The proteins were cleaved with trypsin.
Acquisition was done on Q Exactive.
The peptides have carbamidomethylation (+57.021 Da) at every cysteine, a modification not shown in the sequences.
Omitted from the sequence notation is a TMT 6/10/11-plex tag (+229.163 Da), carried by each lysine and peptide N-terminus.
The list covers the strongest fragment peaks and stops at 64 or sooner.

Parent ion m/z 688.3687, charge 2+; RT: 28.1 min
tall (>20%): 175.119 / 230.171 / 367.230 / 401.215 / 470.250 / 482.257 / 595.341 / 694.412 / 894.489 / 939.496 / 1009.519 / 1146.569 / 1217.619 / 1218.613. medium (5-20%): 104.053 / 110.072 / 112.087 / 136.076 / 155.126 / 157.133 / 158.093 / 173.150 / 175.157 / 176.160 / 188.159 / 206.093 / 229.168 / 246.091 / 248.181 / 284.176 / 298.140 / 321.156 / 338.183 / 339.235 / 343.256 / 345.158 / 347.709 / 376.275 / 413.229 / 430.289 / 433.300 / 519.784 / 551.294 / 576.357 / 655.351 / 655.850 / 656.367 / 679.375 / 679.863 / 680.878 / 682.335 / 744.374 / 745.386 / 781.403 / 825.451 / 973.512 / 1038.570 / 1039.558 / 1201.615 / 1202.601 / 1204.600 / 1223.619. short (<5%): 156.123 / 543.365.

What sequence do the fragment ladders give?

The precursor m/z of 688.3687 at charge 2+ translates to a neutral mass of 1374.723 Da.

y series, read from the C-terminus, beginning at water plus a proton (19.018):
y1 175.119: +156.101 = R
y2 338.183: +163.064 = Y
y4 551.294: +213.111 = a mass that would fit G + R, or N + V
y5 682.335: +131.041 = M
y6 781.403: +99.068 = V
y7 894.489: +113.086 = L/I
y8 1009.519: +115.030 = D
How far from the last y ion to MH+? 366.21 = H with the terminal +229.16

Here is the b series, read from the N-terminus and starting from a proton (1.007):
b1 367.230: +366.223 = H with the terminal +229.16
b2 482.257: +115.027 = D
b3 595.341: +113.084 = L/I
b4 694.412: +99.071 = V
b5 825.451: +131.039 = M
b6 939.496: +114.045 = N
b7 1038.570: +99.074 = V
From the last b ion to the whole peptide (MH+ - H2O): 319.15 = a mass that would fit R + Y

The peptide in the match is HDLVMNVYR, at 1374.728 Da by calculation. The ladders do not distinguish L from I.

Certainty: 99%
Annotation:
* 104.05 = M immonium
* 110.07 = H immonium
* 112.09 = R-NH3 immonium
* 136.08 = Y immonium
* 158.09 = y1-NH3
* 175.12 = y1
* 230.17 = whole tag
* 246.09 = int MN
* 321.16 = y2-NH3
* 338.18 = y2
* 339.24 = a1
* 345.16 = int VMN
* 347.71 = b4 2+
* 367.23 = b1
* 413.23 = b5 2+
* 470.25 = b6 2+
* 482.26 = b2
* 519.78 = b7 2+
* 551.29 = y4
* 595.34 = b3
* 679.86 = precursor-NH3 2+
* 682.34 = y5
* 694.41 = b4
* 781.40 = y6
* 825.45 = b5
* 894.49 = y7
* 939.50 = b6
* 1009.52 = y8
* 1038.57 = b7